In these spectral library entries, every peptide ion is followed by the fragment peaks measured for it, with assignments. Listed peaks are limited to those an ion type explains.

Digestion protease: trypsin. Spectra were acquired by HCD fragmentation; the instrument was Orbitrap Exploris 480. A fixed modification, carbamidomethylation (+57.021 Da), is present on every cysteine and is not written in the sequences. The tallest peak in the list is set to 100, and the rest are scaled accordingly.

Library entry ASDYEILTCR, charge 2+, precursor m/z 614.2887
102.055 / 46 <imm. E>
131.081 / 51 <a2>
133.043 / 53 <imm. C(cam)>
136.076 / 100 <imm. Y>
141.066 / 14 <b2-H2O>
159.076 / 46 <b2>
175.119 / 59 <y1>
256.092 / 36 <b3-H2O>
274.101 / 35 <b3>
436.196 / 47 <y3>
549.282 / 89 <y4>
662.366 / 96 <y5>
791.407 / 93 <y6>
954.474 / 40 <y7>
1069.499 / 38 <y8>
ID confidence: very high, 99%

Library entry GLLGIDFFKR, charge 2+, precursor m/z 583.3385
120.081 / 100 <imm. F>
143.118 / 45 <a2>
171.113 / 32 <b2>
175.118 / 25 <y1>
284.194 / 7 <b3>
286.139 / 11 <int GID>
441.746 / 20 <y7 2+>
498.287 / 37 <y8 2+>
597.350 / 17 <y4>
712.378 / 40 <y5>
825.465 / 13 <y6>
865.463 / 7 <y7-NH3>
882.483 / 72 <y7>
995.566 / 25 <y8>
ID confidence: very high, 99%

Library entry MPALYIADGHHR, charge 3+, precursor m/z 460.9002
104.053 / 56 <imm. M>
110.071 / 50 <imm. H>
136.076 / 100 <imm. Y>
175.119 / 34 <y1>
484.736 / 11 <y8 2+>
488.250 / 11 <y4-H2O>
506.258 / 18 <y4>
541.283 / 13 <y9 2+>
621.288 / 31 <y5>
625.326 / 11 <y11 2+>
692.322 / 72 <y6>
805.406 / 24 <y7>
968.471 / 17 <y8>
ID confidence: very high, 99%

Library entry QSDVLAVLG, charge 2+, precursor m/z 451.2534
101.071 / 6 <a1>
157.134 / 2 <int LA-CO>
171.113 / 3 <y2-H2O>
185.130 / 4 <int LA>
185.165 / 8 <int VL-CO>
187.108 / 1 <int DV-CO>
188.103 / 1 <a2>
189.123 / 100 <y2>
198.088 / 2 <b2-H2O>
199.073 / 1 <b2-NH3>
213.159 / 9 <int VL>
215.103 / 1 <int DV>
216.097 / 4 <b2>
284.196 / 7 <int VLA>
288.192 / 3 <y3>
302.135 / 17 <int SDV>
313.115 / 5 <b3-H2O>
314.101 / 2 <b3-NH3>
328.187 / 3 <int DVL>
331.125 / 14 <b3>
383.267 / 2 <int VLAV>
399.225 / 6 <int DVLA>
412.182 / 8 <b4-H2O>
413.166 / 14 <b4-NH3>
415.219 / 12 <int SDVL>
430.193 / 16 <b4>
525.268 / 6 <b5-H2O>
526.251 / 17 <b5-NH3>
543.277 / 19 <b5>
586.321 / 11 <a6>
596.304 / 25 <b6-H2O>
614.314 / 65 <b6>
685.392 / 7 <a7>
695.371 / 14 <b7-H2O>
696.361 / 6 <b7-NH3>
713.382 / 17 <b7>
ID confidence: very high, 99%